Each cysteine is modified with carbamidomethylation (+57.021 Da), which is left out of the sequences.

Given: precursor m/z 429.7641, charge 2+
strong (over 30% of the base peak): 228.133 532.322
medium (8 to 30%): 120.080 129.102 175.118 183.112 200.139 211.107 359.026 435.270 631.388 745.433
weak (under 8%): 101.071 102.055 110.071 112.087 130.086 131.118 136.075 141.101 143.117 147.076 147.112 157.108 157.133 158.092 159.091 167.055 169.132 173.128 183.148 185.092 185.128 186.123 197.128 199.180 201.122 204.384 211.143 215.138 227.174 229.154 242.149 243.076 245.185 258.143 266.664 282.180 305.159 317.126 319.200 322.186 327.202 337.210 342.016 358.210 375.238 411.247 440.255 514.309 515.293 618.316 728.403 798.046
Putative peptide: LNVPLFR - 99%
Monoisotopic mass: 857.5123 Da; Mass error: +1.5 ppm; Cleavages seen: 6 of 6; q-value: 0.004; Observed mass: 857.514 Da; Stretches of unproven order: none
Labelled peaks:
ion	m/z
imm R-17	112.087
imm F	120.080
y1-18	157.108
y1-17	158.092
int. VP-28	169.132
y1	175.118
int. PL-28	183.148
int. VP	197.128
a2	200.139
b2-17	211.107
int. PL	211.143
b2	228.133
y4^2	266.664
y2-17	305.159
y2	322.186
b3	327.202
int. PLF	358.210
y3	435.270
y4-18	514.309
y4-17	515.293
y4	532.322
y5	631.388
y6-17	728.403
y6	745.433

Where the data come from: The sample was obtained from Actinia fragacea. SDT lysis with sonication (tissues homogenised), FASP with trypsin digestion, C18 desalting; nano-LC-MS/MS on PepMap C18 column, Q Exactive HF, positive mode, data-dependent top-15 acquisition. Peptides were produced with trypsin as the protease. For these measurements the instrument was Q Exactive HF.